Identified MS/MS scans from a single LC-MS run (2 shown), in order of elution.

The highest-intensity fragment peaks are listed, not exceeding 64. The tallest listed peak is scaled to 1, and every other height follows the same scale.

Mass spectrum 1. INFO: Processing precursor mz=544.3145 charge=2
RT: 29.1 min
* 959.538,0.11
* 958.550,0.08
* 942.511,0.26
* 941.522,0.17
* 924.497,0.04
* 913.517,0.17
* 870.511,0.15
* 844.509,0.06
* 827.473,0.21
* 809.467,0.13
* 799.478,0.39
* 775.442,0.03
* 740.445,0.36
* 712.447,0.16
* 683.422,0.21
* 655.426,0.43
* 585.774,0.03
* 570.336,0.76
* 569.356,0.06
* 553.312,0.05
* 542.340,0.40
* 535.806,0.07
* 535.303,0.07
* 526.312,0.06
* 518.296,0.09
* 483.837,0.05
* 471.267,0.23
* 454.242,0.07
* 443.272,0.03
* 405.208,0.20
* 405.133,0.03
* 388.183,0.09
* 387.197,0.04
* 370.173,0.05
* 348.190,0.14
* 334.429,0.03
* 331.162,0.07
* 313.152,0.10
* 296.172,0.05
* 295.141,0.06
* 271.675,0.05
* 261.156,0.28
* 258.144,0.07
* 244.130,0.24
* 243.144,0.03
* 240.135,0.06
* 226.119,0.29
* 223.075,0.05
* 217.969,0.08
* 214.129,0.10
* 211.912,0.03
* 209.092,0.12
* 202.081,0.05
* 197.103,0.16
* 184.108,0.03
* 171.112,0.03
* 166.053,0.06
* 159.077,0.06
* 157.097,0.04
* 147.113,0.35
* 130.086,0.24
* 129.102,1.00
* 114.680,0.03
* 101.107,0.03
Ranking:
1) GRVGTVIGSNK (0.99)
Modified residues: none
Calculated monoisotopic mass: 1086.6146 Da
Share of listed intensity explained: 78%
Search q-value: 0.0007
From protein: Poly [ADP-ribose] polymerase 1 (PARP1, P09874)
Organism: Homo sapiens
Residues the ladder does not order: G1-R2, G4-T5
Fragment assignments: y1-H2O 129.102 | b6 570.336 | a7 655.426 | a6 542.340 | a9 799.478 | b8 740.445 | y1 147.113 | y2 261.156 | y1-NH3 130.086 | y2-NH3 244.130 | b5 471.267 | b9 827.473 | b7 683.422 | y4 405.208 | b10 941.522 | a8 712.447 | b2-NH3 197.103 | y3 348.190 | b9-H2O 809.467 | b2 214.129 | y5 518.296 | y4-NH3 388.183 | VGT internal 258.144 | prec-NH3++ 535.806 | b5-NH3 454.242 | y3-NH3 331.162 | prec-H2O++ 535.303 | VGT-H2O internal 240.135 | GT internal 159.077 | b3-NH3 296.172 | SN internal 202.081 | b6-NH3 553.312 | b10-NH3 924.497 | VG internal 157.097 | y4-H2O 387.197 | y2-H2O 243.144 | a5 443.272 | IG internal 171.112 | immonium K 101.107 | y8 775.442

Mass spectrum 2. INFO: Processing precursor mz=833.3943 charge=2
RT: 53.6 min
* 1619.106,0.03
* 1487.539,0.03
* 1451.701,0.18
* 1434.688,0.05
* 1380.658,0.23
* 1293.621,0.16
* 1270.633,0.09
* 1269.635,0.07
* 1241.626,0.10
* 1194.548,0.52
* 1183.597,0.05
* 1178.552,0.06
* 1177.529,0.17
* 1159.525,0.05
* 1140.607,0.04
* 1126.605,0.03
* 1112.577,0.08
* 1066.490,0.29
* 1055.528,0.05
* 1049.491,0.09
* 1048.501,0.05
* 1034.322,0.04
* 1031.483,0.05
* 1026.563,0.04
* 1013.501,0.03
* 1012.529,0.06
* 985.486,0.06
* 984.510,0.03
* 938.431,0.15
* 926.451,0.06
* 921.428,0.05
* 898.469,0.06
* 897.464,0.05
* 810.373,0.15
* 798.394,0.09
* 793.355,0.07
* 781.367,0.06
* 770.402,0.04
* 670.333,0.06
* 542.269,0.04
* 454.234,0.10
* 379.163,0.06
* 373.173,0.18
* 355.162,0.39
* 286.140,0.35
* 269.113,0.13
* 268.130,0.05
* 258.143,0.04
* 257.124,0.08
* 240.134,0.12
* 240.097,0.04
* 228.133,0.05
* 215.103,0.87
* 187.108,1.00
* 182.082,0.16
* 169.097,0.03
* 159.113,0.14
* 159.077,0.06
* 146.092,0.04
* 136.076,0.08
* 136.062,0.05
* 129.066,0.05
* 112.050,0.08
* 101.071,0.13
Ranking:
1) DVASVQQQRQEQSY (0.99)
Modified residues: none
Calculated monoisotopic mass: 1664.7754 Da
Share of listed intensity explained: 77%
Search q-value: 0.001
From protein: Perilipin-3 (PLIN3, O60664)
Organism: Homo sapiens
Residues the ladder does not order: D1-V2, Q10-E11
Fragment assignments: a2 187.108 | b2 215.103 | y9 1194.548 | b4-H2O 355.162 | b3 286.140 | y8 1066.490 | y11 1380.658 | y12 1451.701 | b4 373.173 | y9-NH3 1177.529 | y10 1293.621 | y1 182.082 | y7 938.431 | y6 810.373 | y2 269.113 | immonium Q 101.071 | b5-H2O 454.234 | a11 1241.626 | b11 isotope 1270.633 | QQ internal 257.124 | immonium Y 136.076 | b11 1269.635 | y6-NH3 793.355 | y3-H2O 379.163 | b9 1012.529 | AS internal 159.077 | y12-NH3 1434.688 | VQ internal 228.133 | b3-H2O 268.130 | y8-H2O 1048.501 | QRQE internal 542.269 | a3 258.143

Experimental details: The sample under study is from Homo sapiens. Protease digestion: not performed. Method used for fragmentation: HCD.